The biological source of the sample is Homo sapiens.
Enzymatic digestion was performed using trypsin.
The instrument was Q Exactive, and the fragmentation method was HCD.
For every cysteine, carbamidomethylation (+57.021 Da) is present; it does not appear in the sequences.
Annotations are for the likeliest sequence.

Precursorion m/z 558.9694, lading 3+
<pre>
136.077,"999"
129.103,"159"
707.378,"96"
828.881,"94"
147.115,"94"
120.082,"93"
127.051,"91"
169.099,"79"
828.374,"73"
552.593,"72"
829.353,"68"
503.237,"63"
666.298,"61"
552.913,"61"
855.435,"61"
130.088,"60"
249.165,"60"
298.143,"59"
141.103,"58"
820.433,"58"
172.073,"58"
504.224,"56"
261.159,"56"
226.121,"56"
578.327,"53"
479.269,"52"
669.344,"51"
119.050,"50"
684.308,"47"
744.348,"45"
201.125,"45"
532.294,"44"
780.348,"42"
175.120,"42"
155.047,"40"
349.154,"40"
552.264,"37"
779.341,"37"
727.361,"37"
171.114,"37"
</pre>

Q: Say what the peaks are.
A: y1 +K 147.115 | y2 +N 261.159 | y4 +FA 479.269 | y5 +V 578.327 | y6 +E 707.378 | b7 727.361 | b8 +Q 855.435 | y1-H2O 129.103 | y1-NH3 130.088 | b2-H2O 226.121 | imm(F) 120.082

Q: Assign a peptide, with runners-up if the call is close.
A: DKPVTGEQIEVFANK (confident)

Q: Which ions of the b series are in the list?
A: b7 and b8.

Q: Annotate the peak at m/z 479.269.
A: m/z 479.269 corresponds to y4, i.e. the last 4 residues (FANK), charge 1+.

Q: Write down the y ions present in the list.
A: y1, y2, y4, y5 and y6.